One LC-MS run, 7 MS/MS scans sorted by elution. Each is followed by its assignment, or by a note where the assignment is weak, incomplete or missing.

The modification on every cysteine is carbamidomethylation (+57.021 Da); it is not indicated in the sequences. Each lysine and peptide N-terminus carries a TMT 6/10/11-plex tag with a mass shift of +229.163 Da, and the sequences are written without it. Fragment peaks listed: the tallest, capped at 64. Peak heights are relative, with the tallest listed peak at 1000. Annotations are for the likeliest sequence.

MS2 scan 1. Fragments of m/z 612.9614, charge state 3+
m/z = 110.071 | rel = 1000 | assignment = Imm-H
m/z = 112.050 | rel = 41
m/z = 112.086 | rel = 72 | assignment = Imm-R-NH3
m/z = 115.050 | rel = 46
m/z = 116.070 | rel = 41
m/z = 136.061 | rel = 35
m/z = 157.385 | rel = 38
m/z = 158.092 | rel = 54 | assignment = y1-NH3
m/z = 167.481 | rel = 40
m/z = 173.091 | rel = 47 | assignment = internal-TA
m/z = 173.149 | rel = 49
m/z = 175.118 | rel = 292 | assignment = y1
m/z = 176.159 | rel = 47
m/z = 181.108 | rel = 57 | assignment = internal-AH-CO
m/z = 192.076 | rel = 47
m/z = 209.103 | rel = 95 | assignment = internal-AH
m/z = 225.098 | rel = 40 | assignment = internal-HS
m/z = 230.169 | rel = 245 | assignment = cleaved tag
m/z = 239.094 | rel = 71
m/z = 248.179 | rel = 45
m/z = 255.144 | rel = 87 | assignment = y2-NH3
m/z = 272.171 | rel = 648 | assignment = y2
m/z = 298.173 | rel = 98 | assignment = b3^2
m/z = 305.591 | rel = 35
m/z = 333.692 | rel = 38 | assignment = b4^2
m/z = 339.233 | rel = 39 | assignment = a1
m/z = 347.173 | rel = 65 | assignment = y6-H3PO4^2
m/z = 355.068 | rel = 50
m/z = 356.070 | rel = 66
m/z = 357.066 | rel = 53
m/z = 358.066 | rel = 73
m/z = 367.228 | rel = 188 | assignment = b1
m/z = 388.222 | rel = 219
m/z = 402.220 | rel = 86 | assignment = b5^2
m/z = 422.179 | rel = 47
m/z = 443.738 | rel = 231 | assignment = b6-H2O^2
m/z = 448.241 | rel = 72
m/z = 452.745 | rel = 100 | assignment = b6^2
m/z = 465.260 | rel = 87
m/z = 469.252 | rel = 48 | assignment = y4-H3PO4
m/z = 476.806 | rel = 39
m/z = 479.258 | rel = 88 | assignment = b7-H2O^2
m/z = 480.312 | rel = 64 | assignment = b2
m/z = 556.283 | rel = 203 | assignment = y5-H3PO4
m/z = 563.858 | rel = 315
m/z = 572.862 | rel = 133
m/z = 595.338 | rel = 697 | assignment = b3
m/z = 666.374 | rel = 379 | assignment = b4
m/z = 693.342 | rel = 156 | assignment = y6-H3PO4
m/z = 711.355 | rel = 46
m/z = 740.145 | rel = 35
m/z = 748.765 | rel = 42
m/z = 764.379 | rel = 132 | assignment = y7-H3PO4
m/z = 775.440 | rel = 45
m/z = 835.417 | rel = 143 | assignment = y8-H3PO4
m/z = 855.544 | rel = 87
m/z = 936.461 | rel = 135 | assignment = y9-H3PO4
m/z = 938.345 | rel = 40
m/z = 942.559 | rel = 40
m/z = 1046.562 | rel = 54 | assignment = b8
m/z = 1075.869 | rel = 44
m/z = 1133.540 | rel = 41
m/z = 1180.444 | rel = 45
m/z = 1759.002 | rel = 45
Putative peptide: HLDAHTAAHSQS[Phospho]PR [95%]
Order taken from the database: H9-S12

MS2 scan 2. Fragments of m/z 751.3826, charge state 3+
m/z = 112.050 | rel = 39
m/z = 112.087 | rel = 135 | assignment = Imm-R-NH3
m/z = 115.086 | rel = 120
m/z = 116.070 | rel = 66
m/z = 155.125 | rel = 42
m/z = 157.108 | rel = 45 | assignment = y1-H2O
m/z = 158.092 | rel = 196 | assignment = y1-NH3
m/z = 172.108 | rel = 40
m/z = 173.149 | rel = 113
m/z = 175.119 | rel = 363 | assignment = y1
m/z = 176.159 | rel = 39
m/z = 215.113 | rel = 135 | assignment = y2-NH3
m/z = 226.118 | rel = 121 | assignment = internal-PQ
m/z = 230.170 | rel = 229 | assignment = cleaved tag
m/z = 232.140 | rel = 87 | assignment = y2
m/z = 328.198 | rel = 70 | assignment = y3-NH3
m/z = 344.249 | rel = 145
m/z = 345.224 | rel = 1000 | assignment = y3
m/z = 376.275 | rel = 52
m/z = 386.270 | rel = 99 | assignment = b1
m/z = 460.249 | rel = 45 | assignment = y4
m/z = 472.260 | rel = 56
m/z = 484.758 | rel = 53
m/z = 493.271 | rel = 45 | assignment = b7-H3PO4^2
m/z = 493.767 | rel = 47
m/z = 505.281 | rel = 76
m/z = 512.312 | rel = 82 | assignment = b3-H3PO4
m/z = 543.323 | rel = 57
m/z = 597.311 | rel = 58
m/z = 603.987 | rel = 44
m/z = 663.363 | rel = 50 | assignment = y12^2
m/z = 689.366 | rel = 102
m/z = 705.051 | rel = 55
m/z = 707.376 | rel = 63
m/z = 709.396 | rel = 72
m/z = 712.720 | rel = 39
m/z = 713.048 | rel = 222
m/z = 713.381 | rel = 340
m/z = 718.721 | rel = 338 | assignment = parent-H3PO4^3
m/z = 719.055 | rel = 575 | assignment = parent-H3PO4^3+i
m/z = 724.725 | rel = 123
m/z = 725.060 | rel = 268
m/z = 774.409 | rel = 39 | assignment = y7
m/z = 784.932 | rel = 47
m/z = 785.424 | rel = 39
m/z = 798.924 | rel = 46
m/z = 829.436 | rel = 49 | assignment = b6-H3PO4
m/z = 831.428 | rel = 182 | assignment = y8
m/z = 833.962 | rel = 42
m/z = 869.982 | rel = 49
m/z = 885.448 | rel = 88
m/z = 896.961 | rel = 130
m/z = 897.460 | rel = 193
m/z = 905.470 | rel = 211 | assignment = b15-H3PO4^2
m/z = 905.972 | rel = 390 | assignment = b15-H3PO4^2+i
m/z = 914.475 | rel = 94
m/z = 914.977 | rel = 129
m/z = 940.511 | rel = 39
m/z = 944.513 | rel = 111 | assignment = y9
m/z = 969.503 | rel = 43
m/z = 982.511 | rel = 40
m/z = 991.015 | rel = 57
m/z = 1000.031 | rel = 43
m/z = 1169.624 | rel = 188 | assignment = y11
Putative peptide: RGS[Phospho]STERPQLGSQVDLGR [55%]; else RGSS[Phospho]TERPQLGSQVDLGR [30%]; else RGSST[Phospho]ERPQLGSQVDLGR [15%]

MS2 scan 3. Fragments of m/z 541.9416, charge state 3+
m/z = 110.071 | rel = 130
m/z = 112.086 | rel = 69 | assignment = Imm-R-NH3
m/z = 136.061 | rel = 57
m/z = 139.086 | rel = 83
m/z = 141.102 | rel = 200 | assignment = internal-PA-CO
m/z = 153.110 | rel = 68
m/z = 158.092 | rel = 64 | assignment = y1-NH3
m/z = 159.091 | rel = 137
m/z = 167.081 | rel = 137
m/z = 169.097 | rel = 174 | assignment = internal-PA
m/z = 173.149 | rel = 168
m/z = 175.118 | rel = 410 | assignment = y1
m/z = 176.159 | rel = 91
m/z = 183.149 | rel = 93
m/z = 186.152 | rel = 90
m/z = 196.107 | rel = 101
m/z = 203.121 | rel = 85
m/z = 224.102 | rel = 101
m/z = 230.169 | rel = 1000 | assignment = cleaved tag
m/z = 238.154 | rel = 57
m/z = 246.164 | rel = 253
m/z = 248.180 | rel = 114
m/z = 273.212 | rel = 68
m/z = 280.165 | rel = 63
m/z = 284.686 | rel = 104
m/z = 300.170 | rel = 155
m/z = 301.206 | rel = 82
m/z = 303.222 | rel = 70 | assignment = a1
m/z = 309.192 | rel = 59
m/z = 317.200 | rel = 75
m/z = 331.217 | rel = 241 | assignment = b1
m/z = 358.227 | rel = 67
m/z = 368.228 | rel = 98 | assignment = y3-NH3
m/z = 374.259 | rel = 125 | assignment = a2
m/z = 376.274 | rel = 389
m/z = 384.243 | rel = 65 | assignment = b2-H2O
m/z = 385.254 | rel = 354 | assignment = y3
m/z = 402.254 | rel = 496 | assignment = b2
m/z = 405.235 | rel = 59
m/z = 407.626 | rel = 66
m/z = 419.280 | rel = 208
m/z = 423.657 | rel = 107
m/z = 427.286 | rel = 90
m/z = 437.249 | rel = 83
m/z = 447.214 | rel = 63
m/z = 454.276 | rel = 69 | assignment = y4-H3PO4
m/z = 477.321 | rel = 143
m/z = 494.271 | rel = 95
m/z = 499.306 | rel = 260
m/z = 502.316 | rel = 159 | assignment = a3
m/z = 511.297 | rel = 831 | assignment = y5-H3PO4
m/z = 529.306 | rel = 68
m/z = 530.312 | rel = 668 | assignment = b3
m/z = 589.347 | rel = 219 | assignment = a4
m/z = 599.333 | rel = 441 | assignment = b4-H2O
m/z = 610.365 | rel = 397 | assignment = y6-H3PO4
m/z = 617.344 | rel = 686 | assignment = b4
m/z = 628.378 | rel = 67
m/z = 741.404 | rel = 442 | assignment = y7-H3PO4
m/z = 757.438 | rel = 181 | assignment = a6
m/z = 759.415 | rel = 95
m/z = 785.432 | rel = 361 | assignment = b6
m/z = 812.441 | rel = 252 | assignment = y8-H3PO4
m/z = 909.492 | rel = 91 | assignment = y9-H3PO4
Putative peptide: TAQSPAMVGS[Phospho]PIR [99%]
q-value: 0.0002 | Order taken from the database: P5-A6, M7-S10, P11-I12

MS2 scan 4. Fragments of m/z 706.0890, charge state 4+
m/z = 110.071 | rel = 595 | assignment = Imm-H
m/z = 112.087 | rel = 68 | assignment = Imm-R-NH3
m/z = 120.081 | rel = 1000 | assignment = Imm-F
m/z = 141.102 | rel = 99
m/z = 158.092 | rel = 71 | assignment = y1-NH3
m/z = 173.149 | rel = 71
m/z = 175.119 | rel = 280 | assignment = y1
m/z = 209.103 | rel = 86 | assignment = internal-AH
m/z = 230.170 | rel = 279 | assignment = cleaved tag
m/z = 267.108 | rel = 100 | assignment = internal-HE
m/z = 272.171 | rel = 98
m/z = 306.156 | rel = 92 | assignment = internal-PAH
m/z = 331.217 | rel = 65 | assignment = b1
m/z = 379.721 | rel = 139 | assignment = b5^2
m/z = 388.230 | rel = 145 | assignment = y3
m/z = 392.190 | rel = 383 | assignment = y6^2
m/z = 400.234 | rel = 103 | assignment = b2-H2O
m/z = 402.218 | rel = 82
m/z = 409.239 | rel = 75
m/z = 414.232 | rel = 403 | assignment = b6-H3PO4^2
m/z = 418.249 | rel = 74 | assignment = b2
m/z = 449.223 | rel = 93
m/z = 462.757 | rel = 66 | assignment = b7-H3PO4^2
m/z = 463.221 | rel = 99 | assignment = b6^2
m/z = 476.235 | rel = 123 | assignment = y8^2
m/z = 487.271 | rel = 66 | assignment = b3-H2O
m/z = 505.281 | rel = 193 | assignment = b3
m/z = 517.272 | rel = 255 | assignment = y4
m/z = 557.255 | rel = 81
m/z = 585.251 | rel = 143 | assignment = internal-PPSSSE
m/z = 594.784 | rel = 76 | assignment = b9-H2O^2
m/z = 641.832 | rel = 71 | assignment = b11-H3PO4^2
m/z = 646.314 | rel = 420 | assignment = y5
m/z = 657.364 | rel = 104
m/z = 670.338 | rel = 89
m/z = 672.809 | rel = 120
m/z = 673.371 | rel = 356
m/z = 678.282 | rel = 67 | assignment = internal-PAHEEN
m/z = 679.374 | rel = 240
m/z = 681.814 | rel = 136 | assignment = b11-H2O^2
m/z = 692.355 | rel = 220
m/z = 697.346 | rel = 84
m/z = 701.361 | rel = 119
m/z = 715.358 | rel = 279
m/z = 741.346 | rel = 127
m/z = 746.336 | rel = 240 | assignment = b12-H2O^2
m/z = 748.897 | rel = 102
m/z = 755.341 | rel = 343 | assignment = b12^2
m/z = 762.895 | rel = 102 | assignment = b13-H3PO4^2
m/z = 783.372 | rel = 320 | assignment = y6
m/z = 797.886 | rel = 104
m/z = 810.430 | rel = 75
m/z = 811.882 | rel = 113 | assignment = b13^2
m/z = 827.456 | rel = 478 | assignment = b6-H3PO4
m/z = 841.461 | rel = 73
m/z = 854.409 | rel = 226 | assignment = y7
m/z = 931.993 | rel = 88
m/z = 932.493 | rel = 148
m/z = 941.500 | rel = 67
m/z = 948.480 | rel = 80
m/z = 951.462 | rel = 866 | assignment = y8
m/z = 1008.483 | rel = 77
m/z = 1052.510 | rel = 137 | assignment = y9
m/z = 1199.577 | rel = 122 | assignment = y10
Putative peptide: TSSPRS[Phospho]PPSSSEIFTPAHEENVR [98%]
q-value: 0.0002 | Order taken from the database: P4-R5, P7-E12, N21-V22

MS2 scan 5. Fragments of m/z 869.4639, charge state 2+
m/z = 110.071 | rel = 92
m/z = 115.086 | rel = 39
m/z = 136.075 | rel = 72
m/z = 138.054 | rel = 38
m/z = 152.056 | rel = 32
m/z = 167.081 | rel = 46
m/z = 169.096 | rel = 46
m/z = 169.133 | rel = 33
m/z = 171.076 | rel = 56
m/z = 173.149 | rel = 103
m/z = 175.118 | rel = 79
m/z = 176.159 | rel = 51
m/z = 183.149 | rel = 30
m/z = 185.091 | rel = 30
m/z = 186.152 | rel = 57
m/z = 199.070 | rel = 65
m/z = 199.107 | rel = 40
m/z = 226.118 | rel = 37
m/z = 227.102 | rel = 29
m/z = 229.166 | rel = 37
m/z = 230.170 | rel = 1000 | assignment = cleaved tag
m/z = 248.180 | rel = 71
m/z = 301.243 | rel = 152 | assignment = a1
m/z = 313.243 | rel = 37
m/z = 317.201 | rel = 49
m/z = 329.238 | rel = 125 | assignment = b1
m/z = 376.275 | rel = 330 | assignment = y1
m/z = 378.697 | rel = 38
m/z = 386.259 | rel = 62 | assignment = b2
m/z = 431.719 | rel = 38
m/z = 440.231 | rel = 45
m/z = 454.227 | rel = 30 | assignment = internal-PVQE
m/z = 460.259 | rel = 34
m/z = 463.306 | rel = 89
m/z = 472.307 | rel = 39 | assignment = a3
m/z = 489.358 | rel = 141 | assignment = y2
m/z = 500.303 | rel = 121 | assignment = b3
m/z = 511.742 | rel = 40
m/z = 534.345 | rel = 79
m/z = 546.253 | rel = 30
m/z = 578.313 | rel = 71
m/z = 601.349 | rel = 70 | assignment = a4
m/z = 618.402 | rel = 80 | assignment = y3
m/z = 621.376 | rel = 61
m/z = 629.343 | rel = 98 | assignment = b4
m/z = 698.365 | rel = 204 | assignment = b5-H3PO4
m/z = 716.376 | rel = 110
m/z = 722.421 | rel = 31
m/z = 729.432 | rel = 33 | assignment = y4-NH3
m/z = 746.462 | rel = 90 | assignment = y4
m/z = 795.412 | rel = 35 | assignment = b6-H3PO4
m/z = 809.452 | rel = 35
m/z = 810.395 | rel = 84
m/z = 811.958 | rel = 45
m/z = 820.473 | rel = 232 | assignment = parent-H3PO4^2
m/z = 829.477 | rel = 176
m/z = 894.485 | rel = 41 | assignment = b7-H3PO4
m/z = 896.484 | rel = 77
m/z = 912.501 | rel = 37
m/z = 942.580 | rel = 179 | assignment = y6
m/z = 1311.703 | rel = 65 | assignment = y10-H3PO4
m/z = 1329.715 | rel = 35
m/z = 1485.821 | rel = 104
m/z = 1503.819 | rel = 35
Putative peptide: VGNES[Phospho]PVQELK [99%]
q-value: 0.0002 | Order taken from the database: P6-V7

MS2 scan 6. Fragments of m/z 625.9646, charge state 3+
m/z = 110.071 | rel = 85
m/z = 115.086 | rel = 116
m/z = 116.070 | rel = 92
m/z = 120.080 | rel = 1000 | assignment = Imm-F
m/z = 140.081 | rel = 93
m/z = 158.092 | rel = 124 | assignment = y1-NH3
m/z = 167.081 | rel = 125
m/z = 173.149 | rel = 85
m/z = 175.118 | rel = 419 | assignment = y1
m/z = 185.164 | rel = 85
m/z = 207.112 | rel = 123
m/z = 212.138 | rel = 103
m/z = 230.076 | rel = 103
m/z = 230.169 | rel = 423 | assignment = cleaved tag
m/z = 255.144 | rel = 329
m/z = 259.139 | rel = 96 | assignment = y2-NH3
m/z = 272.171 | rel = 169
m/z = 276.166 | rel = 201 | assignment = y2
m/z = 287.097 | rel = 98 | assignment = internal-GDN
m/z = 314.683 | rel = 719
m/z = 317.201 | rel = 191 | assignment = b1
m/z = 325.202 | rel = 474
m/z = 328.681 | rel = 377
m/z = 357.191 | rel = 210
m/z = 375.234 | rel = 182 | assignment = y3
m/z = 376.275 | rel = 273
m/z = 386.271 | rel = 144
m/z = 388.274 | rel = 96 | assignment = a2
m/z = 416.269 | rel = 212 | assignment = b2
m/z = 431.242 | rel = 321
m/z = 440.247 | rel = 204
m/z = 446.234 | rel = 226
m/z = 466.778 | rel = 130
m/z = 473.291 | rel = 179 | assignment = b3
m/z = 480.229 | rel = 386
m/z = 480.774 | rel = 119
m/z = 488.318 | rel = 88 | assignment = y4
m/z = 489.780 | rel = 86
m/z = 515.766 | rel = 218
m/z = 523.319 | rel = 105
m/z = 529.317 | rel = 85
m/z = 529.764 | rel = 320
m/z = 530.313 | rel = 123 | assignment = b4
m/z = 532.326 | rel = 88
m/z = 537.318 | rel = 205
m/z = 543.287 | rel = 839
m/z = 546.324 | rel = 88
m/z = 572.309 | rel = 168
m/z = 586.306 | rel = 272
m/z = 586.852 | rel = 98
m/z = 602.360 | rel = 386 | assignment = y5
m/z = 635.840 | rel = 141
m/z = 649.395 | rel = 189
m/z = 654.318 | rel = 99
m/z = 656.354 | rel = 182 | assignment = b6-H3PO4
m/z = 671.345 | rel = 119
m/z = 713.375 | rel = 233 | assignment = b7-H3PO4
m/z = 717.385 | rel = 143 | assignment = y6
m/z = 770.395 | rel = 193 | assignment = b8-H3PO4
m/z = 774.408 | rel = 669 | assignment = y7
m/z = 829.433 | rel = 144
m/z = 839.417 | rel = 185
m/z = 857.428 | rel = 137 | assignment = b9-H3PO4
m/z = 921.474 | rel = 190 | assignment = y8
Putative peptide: SVGGS[Phospho]GGGSFGDNLVTR [99%]
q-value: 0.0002 | Order taken from the database: S5-S9

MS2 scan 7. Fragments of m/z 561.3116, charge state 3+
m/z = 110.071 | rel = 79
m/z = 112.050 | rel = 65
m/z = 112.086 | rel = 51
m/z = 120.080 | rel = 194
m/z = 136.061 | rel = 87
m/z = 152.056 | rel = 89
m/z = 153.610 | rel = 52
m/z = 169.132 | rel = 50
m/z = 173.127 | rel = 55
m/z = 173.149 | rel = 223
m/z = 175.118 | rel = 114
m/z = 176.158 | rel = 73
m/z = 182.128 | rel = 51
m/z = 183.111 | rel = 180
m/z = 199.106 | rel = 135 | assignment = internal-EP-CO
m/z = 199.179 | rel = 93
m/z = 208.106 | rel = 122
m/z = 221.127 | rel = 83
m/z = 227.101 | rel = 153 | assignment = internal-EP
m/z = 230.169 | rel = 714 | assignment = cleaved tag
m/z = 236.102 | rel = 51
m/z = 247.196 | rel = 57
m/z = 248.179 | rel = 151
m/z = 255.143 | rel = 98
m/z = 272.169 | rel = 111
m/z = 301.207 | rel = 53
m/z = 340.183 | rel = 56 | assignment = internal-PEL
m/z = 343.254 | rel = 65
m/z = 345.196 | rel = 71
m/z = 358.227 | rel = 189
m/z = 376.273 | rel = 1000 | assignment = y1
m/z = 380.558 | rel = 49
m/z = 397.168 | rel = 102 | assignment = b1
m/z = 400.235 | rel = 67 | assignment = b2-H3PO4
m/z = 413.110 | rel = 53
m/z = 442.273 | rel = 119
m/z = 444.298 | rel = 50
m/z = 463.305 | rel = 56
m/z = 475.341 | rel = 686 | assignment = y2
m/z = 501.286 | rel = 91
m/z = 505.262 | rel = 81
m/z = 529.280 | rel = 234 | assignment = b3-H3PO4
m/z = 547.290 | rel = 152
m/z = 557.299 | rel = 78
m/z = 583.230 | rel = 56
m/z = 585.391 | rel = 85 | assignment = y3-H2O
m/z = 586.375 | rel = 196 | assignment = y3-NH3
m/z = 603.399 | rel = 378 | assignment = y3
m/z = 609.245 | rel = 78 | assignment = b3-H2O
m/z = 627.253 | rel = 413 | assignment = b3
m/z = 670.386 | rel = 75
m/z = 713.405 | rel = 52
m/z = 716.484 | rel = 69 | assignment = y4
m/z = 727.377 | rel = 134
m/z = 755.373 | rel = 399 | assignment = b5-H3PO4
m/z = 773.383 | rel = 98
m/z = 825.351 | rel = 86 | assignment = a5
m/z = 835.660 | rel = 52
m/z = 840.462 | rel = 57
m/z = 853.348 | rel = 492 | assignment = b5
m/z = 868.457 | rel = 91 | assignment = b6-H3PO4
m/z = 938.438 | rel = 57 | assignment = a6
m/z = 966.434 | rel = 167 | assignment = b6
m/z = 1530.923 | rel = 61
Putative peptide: S[Phospho]TEPELIQVK [90%]; else ST[Phospho]EPELIQVK [10%]
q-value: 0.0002 | Order taken from the database: T2-E3, P4-E5

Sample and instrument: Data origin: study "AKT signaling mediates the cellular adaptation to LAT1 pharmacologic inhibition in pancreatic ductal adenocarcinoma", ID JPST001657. The sample under study is from Homo sapiens. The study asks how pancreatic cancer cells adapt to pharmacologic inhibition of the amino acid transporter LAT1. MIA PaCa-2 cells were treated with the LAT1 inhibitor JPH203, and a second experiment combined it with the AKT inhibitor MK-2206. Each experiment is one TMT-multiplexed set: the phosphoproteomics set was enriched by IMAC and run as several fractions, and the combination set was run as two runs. Cell lysates digested, labelled with tandem mass tags, phosphopeptides enriched by immobilized metal affinity chromatography (stepwise elution fractions); LC-MS/MS on a Q Exactive with MS2-based TMT quantitation. Digestion of the proteins employed trypsin. Tandem mass spectra were obtained on Q Exactive.